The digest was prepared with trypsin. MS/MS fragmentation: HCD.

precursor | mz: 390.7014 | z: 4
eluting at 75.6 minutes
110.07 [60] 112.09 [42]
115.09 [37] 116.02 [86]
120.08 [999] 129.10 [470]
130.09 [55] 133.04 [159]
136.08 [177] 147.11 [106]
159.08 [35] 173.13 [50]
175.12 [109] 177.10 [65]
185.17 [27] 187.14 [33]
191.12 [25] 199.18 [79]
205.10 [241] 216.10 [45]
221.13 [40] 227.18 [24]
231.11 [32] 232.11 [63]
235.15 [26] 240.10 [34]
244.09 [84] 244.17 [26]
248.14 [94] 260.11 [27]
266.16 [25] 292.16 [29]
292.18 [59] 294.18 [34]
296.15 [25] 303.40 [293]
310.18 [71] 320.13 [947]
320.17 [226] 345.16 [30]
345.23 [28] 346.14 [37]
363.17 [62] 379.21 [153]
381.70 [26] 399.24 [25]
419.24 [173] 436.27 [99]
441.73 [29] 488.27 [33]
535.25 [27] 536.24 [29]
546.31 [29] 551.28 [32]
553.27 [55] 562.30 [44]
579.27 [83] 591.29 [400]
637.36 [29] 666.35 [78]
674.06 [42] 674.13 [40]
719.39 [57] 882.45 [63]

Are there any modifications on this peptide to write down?
Yes, namely carbamidomethylation on C4.

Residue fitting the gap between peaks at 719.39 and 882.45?
Taking the difference yields 163.06, in agreement with tyrosine (Y), residue mass 163.06.

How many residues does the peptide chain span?
Peptide length = 12 residues.

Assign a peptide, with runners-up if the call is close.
{"RYVC[Carbamidomethyl]VYKPDGFR": "near certain, 99%"}

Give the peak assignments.
112.09	immonium R-NH3
120.08	immonium F
133.04	immonium C(cam)
136.08	immonium Y
175.12	y1
292.18	a2
296.15	y5 2+
320.13	int. DGF
320.17	b2
379.21	y3
419.24	b3
441.73	y7 2+
551.28	a4
579.27	b4
591.29	y5
719.39	y6
882.45	y7

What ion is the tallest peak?
The ion immonium F gives the peak at m/z 120.08; it corresponds to the immonium ion of phenylalanine.

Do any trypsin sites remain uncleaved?
Number missed: 1, directly after R1.

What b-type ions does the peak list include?
b2, b3 and b4.